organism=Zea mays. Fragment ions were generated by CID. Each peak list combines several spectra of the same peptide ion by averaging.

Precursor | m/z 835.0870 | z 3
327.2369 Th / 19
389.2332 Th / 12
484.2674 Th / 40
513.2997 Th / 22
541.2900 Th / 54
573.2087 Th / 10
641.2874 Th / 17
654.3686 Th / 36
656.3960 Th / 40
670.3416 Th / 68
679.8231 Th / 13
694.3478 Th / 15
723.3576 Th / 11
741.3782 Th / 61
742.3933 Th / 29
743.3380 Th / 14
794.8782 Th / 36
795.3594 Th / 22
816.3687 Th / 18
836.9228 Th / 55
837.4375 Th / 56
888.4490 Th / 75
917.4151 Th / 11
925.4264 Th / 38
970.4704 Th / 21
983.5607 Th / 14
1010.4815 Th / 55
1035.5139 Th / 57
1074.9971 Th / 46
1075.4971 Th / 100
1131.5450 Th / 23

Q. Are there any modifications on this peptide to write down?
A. No, there is none to report.

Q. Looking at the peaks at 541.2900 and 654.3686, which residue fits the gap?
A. The residue matching the gap of 113.0786 is leucine or isoleucine (L/I), residue mass 113.0841.

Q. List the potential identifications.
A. IGALEGIDNSQQELFFAGSHLEK (confidence 99%)

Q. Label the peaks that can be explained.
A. 389.23 [y_3], 484.27 [b_5], 513.30 [a_6], 541.29 [b_6], 654.37 [b_7], 670.34 [y_6], 694.35 [y_12-H2O++], 741.38 [y_7], 742.39 [y_7 13C], 888.45 [y_8], 925.43 [y_16++], 970.47 [b_10], 1010.48 [y_18++], 1035.51 [y_9], 1075.00 [y_19++], 1075.50 [y_19++ 13C], 1131.55 [y_20++]